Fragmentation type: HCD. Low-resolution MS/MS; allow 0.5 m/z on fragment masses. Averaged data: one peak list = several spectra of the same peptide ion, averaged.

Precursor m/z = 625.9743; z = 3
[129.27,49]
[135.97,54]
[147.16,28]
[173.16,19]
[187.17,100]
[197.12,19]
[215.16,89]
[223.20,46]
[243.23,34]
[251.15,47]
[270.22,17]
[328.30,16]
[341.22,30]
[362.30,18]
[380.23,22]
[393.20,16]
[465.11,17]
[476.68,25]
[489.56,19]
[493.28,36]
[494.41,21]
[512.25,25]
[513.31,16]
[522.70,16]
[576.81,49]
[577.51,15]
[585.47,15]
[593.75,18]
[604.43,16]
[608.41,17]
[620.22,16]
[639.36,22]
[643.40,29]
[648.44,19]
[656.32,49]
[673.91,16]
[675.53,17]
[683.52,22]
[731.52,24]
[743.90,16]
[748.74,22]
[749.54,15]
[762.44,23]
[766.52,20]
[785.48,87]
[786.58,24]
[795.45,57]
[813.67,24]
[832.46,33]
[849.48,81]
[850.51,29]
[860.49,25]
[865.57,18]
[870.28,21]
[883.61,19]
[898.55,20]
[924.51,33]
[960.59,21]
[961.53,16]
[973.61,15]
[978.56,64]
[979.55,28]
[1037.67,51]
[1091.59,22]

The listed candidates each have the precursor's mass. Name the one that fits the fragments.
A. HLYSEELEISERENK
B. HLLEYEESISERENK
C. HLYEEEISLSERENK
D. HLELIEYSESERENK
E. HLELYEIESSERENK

E - HLELYEIESSERENK. b and y ions matched: 10 for A, 14 for B, 9 for C, 14 for D and 20 for E.

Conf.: near certain, 99%
Matched peaks:
mz,ion
135.97,immonium Y
147.16,y1
223.20,a2
243.23,y2-H2O
251.15,b2
362.30,b3-H2O
380.23,b3
393.20,b6++
493.28,b4
620.22,precursor-H2O+++
656.32,b5
675.53,y5
683.52,y11-H2O++
743.90,b12++
762.44,y6
785.48,b6
786.58,b6 M+1
813.67,y13++
849.48,y7
850.51,y7 M+1
865.57,b14++
870.28,y14++
898.55,b7
978.56,y8
979.55,y8 M+1
1091.59,y9